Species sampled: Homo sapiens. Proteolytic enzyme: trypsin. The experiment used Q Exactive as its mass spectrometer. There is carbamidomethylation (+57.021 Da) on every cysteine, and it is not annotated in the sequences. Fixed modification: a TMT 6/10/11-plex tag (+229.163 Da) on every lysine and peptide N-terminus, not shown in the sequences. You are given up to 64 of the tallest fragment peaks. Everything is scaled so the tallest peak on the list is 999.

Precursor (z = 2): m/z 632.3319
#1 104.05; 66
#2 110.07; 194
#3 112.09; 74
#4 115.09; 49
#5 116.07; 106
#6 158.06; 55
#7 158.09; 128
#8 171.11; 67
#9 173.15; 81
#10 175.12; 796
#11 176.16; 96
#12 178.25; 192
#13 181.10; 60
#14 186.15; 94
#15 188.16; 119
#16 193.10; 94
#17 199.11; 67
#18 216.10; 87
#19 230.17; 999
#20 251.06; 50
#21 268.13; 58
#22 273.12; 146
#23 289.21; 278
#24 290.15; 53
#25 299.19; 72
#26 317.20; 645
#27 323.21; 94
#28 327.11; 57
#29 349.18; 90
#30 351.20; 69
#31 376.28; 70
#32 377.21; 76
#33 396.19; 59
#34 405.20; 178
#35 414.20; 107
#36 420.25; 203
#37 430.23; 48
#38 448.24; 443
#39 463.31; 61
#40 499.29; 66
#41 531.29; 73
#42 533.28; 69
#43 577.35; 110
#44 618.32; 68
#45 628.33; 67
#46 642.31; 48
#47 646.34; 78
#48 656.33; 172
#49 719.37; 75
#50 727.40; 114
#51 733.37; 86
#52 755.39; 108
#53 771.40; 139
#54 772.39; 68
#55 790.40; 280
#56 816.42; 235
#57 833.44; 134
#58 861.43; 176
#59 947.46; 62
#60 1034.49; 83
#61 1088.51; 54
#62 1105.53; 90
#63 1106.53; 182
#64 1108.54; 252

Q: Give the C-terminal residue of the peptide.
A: R = arginine.

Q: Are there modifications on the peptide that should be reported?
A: Modifications to report: none.

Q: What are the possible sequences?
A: SMPTSGALDR (99%)

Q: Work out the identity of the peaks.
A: y1+ (175.12), y2+ (290.15), y5+ (531.29), y6+ (618.32), y7+ (719.37), y8+ (816.42), y9+ (947.46), b1+ (317.20), b2+ (448.24), b4+ (646.34), b5+ (733.37), b6+ (790.40), b7+ (861.43), y1-NH3+ (158.09), y2-NH3+ (273.12), b2-H2O+ (430.23), b4-H2O+ (628.33), b6-H2O+ (772.39), a1+ (289.21), a2+ (420.25), a7+ (833.44), internal PT-CO (171.11), internal PT-H2O (181.10), internal PT (199.11), internal SGA (216.10), internal PTSGA (414.20), imm M (104.05), imm R-NH3 (112.09), intact tag (230.17)

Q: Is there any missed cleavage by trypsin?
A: No missed cleavages.